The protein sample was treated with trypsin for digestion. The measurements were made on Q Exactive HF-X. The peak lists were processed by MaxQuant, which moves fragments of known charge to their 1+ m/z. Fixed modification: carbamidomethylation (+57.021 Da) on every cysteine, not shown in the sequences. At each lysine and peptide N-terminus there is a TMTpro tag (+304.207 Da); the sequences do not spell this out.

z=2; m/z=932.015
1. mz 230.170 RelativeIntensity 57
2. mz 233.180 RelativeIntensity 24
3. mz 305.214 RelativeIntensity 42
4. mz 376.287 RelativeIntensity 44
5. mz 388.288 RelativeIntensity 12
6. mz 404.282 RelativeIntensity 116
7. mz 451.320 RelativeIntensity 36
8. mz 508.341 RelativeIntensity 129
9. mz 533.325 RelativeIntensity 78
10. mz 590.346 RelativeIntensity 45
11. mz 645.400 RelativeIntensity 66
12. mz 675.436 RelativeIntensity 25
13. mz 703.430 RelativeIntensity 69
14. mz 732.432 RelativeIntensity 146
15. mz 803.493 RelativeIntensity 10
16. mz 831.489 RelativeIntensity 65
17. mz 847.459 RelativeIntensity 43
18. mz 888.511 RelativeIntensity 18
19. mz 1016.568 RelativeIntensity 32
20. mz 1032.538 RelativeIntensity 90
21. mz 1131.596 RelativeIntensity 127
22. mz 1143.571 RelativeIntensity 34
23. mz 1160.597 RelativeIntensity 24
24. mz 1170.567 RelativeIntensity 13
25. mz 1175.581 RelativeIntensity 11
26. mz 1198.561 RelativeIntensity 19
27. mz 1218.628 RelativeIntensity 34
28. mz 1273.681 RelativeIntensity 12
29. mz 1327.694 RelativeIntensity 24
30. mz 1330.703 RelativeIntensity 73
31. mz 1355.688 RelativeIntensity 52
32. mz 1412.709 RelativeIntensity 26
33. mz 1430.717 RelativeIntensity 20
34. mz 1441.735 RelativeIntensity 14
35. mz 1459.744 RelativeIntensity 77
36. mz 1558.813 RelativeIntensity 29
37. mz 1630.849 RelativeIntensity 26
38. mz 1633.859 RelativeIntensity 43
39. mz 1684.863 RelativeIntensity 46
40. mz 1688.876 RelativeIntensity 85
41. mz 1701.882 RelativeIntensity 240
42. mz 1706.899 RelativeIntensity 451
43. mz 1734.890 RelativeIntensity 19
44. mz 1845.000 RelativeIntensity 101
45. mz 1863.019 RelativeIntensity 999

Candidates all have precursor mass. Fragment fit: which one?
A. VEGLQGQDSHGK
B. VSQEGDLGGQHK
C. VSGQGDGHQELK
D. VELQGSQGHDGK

Result: A, VEGLQGQDSHGK. Looking at matched b and y ions, we get 21 for A, 4 for B, 5 for C and 10 for D.

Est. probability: 99%
Peaks accounted for: whole tag (305.214); a1 (376.287); b1 (404.282); y1 (451.320); y2 (508.341); b2 (533.325); b3 (590.346); y3 (645.400); a4 (675.436); b4 (703.430); y4 (732.432); a5 (803.493); b5 (831.489); y5 (847.459); b6 (888.511); b7 (1016.568); y7 (1032.538); b8 (1131.596); y8-NH3 (1143.571); y8 (1160.597); b9 (1218.628); y9 (1273.681); a10 (1327.694); y10 (1330.703); b10 (1355.688); b11 (1412.709); y11-H2O (1441.735); y11 (1459.744); precursor (1863.019)